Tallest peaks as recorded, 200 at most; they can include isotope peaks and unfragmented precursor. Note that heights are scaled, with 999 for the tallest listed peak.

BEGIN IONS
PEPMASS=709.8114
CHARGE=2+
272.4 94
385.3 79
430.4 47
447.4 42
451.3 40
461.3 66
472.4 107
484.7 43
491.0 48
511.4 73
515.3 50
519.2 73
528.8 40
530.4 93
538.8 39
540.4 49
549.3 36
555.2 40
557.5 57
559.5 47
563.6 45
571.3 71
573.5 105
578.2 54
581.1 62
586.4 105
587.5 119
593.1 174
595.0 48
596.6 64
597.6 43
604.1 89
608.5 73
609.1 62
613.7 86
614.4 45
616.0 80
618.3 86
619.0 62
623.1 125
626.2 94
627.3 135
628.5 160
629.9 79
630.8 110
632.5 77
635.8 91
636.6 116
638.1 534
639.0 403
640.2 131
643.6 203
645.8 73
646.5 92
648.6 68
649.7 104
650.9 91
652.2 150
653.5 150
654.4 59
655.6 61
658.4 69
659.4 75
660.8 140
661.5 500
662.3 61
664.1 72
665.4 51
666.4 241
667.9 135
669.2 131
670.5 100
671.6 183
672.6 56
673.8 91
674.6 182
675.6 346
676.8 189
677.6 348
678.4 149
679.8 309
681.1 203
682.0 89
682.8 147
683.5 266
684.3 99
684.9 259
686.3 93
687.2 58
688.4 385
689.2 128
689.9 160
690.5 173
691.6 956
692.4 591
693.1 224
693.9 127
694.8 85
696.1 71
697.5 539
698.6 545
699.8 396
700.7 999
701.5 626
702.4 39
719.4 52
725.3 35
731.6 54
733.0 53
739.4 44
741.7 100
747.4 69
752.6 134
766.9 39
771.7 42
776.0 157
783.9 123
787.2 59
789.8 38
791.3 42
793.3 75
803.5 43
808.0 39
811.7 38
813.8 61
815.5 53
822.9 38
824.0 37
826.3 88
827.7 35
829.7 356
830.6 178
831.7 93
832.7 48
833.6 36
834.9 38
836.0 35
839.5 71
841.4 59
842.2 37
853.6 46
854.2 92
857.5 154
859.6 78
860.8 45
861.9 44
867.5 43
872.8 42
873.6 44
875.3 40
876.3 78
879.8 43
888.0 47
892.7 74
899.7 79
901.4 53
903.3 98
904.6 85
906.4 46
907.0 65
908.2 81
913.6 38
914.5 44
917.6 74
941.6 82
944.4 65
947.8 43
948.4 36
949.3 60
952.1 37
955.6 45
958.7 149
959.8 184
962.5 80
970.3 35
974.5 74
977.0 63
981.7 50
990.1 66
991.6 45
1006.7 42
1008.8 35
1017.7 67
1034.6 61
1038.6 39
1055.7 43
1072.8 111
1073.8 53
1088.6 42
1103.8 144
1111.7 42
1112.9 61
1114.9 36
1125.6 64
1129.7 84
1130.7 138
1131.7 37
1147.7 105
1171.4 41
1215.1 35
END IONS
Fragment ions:
mz,ion
272.4,y2
385.3,y3
461.3,b5
472.4,y4
586.4,y5
666.4,y12²⁺
686.3,b7-H2O
700.7,precursor-H2O²⁺
829.7,y7
830.6,y7 isotope
Possible identities:
1. SSDGNENENSLPR	99%
Calculated mass: 1417.6070 Da
Mass error: +0.9 ppm
Bond coverage: 7 of 12
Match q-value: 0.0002
Protein match: Uncharacterized protein (SELMODRAFT_127447, D8SXY2)
Precursor neutral mass: 1417.608 Da
Stretches of unproven order: S2-N5, N7-E8, P12-R13

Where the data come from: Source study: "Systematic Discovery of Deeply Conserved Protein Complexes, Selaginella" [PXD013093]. Sample species: Selaginella moellendorffii. Sample conditions: run type: fraction series; material: green tissue; extract: native protein extract, size exclusion chromatography; fraction: SEC fraction 12. Digested with trypsin. Recorded on Orbitrap Fusion Lumos. Low-resolution MS/MS; allow 0.5 m/z on fragment masses.